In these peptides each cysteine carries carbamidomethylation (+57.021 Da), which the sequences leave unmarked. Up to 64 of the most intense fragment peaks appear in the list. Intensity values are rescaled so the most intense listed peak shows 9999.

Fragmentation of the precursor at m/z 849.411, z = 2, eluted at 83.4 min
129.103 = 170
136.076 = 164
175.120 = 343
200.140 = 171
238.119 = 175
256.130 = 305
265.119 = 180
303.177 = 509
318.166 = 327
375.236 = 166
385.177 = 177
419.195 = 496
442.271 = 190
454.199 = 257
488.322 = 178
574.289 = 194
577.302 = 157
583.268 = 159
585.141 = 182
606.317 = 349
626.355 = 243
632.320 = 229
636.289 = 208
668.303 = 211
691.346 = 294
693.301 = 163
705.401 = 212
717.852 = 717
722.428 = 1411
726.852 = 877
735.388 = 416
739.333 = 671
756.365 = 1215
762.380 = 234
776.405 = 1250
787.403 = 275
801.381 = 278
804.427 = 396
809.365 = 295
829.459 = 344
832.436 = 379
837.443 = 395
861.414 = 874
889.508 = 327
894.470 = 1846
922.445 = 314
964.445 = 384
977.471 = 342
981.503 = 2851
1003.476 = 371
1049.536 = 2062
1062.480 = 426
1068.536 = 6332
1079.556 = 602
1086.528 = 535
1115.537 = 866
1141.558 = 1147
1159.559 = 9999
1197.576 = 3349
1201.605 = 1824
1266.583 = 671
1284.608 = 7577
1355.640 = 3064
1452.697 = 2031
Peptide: ASSPASESSGDSFLLSR (confidence 90%)
Monoisotopic mass: 1696.7904 Da | Intensity explained: 50% | Protein: ATPase, AAA family domain-containing protein (BN1205_024870, A0A0F7UXP4) | Species: Toxoplasma gondii | Neutral mass: 1696.807 Da | Residues the ladder does not order: A1-S3, S12-F13, L15-S16
Fragment matches: 175.120 y1, 238.119 int(SPA-H2O), 256.130 int(SPA), 375.236 y3, 488.322 y4, 705.401 y6-NH3, 717.852 y14-H2O²⁺, 722.428 y6, 726.852 y14²⁺, 837.443 y7, 894.470 y8, 981.503 y9, 1068.536 y10, 1197.576 y11, 1284.608 y12, 1355.640 y13, 1452.697 y14

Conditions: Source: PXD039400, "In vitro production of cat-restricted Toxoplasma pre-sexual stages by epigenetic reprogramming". The study covers Homo sapiens and Toxoplasma gondii RH. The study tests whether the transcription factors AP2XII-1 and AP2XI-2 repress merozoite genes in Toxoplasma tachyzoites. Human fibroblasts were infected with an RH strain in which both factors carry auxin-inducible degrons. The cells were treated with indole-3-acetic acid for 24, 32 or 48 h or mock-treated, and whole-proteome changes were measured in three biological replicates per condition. Infected human fibroblasts were lysed in cell lysis buffer. Proteins were stacked on a NuPAGE gel and digested in-gel with trypsin. NanoLC-MS/MS used a 200 cm µPAC column, a 360-min gradient and a Q Exactive HF. Experimental condition: strain: RH AP2XII-1 mAID / AP2XI-2 mAID; material: infected human foreskin fibroblast cells; genotype: AP2XII-1 and AP2XI-2 conditional double knockdown (auxin-inducible degron); treatment: indole-3-acetic acid (AP2 depletion); time: 48 h; medium: DMEM with 10% fetal bovine serum. The enzyme used for digestion was trypsin. MS used: Q Exactive HF.